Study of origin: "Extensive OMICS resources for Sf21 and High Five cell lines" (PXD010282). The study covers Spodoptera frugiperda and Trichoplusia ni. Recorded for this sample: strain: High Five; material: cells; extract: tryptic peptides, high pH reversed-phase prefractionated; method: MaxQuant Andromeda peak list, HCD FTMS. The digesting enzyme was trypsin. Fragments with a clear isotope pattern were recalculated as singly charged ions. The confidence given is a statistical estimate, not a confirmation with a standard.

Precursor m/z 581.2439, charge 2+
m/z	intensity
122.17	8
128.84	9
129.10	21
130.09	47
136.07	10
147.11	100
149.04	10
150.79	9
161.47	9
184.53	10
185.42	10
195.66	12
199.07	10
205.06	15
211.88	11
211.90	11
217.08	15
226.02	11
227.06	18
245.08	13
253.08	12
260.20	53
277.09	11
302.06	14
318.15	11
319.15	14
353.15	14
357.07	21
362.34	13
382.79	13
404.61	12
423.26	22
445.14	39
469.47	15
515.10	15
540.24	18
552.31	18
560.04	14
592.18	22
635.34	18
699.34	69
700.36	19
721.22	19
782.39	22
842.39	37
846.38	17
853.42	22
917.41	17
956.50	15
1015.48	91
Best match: EDAM(+15.99)M(+15.99)EYLK (confidence 0.99)
PTMs: oxidation on M4 and oxidation on M5 | Molecular formula: C48H76N10O19S2 | Calculated mass: 1160.4730 Da | Error: +0.2 ppm | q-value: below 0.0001 | Order taken from the database: E1-D2
Fragment assignments: y1 147.11, y2 260.20, y3 423.26, y4 552.31, y5 699.34, y6 846.38, y7 917.41, b2 245.08, y1-H2O 129.10, y1-NH3 130.09, y5-CH4SO 635.34, b2-H2O 227.06, b4-H2O 445.14, b5-H2O 592.18, b6-H2O 721.22, a2 217.08, int(M(+15.99)E) 277.09, imm(Y) 136.07